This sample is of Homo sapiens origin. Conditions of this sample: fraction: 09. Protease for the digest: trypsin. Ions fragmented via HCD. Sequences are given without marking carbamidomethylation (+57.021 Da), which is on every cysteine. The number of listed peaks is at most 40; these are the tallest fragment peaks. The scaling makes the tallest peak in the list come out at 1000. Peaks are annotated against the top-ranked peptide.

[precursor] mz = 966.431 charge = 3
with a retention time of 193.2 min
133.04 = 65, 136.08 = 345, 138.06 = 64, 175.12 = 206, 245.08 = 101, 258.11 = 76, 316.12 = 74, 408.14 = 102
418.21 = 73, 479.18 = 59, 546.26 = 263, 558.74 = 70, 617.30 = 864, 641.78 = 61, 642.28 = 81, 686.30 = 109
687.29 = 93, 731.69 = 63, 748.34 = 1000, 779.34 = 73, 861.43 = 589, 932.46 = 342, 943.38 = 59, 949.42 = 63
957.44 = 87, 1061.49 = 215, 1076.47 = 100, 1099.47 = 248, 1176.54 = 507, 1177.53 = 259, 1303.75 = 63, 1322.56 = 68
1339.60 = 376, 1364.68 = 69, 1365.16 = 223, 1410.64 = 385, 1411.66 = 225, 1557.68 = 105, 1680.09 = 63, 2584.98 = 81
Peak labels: [(748.34, "y6+"), (617.30, "y5+"), (861.43, "y7+"), (1176.54, "y10+"), (1410.64, "y12+"), (1339.60, "y11+"), (136.08, "immonium Y"), (932.46, "y8+"), (546.26, "y4+"), (1177.53, "y21-H2O++"), (1099.47, "b11+"), (1061.49, "y9+"), (175.12, "y1+"), (1557.68, "b15+"), (408.14, "internal YDE"), (245.08, "internal DE"), (1076.47, "y19-H2O++"), (258.11, "b2+"), (316.12, "internal DEA"), (418.21, "y3+"), (1322.56, "y11-NH3+"), (133.04, "immonium C(cam)"), (943.38, "b9+"), (479.18, "internal AYDE")]
Putative peptide: QEPLGSDSEGVNCLAYDEAIMAQQDR with an M+1 precursor 0.90
Modifications: only the fixed ones
Monoisotopic mass: 2895.2651 Da
Explained intensity: 81%
Taxon: Homo sapiens
Precursor neutral mass: 2896.271 Da (M+1 peak)
Order not shown by the fragments: Q1-E2, P3-E9, G10-V11, N12-L14, Q24-D25